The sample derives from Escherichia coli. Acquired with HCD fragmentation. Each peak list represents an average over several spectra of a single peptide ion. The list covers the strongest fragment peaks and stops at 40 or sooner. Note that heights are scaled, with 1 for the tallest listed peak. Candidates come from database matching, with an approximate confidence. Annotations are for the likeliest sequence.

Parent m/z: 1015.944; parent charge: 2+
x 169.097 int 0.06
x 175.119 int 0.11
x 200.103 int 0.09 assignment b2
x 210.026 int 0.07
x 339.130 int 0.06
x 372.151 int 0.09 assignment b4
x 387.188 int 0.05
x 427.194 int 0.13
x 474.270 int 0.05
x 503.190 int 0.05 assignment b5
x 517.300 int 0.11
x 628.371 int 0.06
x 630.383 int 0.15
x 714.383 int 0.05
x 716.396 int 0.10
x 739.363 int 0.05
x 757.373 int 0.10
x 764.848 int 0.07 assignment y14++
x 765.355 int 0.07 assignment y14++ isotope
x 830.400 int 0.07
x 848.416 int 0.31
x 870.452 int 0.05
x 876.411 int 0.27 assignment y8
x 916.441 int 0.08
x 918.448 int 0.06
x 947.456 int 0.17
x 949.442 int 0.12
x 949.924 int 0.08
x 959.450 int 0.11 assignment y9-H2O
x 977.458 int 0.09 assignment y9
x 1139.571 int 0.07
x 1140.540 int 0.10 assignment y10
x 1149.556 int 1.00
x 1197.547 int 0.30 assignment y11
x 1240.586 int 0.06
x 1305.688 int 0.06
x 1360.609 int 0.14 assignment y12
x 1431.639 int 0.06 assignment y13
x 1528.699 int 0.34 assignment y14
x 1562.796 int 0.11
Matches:
1. AQGDMPAYGYTPPYT(+27.99)DGAK, probability 55%
2. AQGDMPAYGYT(+27.99)PPYTDGAK, probability 45%
Localization is not certain.